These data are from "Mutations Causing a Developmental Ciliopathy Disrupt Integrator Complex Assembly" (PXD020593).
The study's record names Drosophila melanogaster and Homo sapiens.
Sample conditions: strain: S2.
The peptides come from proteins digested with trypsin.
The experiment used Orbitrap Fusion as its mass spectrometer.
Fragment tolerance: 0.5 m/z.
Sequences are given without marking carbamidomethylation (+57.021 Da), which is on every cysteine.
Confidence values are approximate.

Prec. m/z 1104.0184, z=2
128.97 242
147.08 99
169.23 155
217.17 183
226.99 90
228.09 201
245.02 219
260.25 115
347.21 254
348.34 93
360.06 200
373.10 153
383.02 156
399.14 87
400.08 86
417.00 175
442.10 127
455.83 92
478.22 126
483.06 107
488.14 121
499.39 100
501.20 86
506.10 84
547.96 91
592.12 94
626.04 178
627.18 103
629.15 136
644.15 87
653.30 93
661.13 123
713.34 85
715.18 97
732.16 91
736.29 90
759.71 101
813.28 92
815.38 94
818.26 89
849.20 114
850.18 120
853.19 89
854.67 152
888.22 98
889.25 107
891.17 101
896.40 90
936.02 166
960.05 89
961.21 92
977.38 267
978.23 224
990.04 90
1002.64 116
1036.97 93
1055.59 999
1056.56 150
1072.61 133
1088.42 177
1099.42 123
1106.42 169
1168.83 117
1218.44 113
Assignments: 147.08 y1; 260.25 y2; 347.21 y3; 478.22 y4; 592.12 y5; 849.20 y7; 977.38 y8; 1218.44 y10; 245.02 b2; 360.06 b3; 661.13 b6; 888.22 b8; 128.97 y1-H2O; 1088.42 y9-NH3; 226.99 b2-H2O; 732.16 a7
Interpretation: LMDEGDVQTLQQQENMSIK
Match probability: 0.99
Modified residues: none; Theoretical neutral mass: 2206.0246 Da; Share of listed intensity explained: 27%; Bonds covered: 12 of 18; Taxon: Drosophila melanogaster; Observed mass: 2206.022 Da